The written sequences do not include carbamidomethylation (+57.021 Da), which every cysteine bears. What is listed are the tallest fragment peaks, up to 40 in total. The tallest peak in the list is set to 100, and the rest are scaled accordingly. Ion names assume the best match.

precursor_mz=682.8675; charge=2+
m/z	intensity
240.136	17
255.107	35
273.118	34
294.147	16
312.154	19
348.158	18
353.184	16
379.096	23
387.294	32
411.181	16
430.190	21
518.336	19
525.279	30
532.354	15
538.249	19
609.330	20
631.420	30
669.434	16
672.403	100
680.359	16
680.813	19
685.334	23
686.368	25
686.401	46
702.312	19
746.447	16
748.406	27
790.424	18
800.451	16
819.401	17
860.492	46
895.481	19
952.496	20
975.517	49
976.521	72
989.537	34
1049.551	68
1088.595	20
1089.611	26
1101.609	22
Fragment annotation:
mz,ion
748.406,y6
895.481,y7 +F
952.496,y8 +G
1049.551,y9 +P
525.279,y9 2+
Match: ITTPGFQANLFR (90%)
Modified residues: none
Calculated mass: 1363.7248 Da
Intensity explained: 15%
Cleavages seen: 4 of 11
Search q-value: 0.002
Observed mass: 1363.720 Da
Residues the ladder does not order: I1-T3, Q7-R12

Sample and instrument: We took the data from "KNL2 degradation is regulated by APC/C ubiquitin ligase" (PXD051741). The sample analysed here came from Arabidopsis thaliana. The sample: extract: IgG bead affinity purification, in-gel tryptic digest. Enzyme used for proteolysis: trypsin. Instrument = maXis.